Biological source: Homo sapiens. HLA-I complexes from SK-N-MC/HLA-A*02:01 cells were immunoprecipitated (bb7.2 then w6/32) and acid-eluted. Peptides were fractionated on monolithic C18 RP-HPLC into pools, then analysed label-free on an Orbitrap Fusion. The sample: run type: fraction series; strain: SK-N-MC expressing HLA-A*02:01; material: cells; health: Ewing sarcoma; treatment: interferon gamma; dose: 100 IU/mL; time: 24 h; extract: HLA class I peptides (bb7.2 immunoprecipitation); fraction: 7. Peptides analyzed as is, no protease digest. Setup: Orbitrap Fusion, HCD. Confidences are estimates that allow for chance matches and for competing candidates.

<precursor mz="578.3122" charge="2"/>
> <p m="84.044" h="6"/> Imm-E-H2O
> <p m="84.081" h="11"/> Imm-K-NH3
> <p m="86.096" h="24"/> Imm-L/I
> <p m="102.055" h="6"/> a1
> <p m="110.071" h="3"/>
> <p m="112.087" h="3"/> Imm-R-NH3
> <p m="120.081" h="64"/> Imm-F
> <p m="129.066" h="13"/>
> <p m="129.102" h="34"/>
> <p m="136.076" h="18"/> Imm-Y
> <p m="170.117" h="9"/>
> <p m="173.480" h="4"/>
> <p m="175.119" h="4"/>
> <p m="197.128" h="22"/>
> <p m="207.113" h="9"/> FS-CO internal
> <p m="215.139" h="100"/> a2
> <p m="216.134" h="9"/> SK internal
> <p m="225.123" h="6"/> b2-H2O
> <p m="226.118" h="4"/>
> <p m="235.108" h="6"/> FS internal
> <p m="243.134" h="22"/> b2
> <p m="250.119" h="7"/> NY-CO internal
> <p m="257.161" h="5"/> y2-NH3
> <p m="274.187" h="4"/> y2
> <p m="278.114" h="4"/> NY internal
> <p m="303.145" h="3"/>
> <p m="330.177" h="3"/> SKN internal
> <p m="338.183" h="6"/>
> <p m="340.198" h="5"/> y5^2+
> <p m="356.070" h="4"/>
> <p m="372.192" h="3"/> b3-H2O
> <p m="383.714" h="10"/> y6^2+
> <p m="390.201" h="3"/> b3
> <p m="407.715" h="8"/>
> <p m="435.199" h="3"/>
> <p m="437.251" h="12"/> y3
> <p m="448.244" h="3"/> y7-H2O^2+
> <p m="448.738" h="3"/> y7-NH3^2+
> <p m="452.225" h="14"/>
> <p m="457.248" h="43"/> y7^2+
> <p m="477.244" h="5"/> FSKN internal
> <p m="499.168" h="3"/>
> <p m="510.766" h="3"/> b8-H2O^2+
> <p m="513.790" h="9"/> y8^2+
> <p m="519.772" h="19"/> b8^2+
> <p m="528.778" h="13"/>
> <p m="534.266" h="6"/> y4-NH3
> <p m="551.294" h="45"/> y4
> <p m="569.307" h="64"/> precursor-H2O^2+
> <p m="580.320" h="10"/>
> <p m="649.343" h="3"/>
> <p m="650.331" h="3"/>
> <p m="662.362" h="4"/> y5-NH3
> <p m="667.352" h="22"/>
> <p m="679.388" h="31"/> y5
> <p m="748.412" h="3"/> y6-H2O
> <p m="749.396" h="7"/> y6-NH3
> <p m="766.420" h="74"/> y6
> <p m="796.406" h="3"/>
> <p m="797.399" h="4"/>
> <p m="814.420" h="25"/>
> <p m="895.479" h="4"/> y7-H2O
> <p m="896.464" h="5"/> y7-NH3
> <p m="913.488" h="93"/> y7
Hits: {"EIFSKNYRV": 0.99}
Modifications: none; Precursor error: +1.2 ppm; Explained intensity: 78%; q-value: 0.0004; Protein: DNA-directed RNA polymerase III subunit RPC5 (POLR3E, Q9NVU0); Species: Homo sapiens; Precursor neutral mass: 1154.610 Da; Residues the ladder does not order: none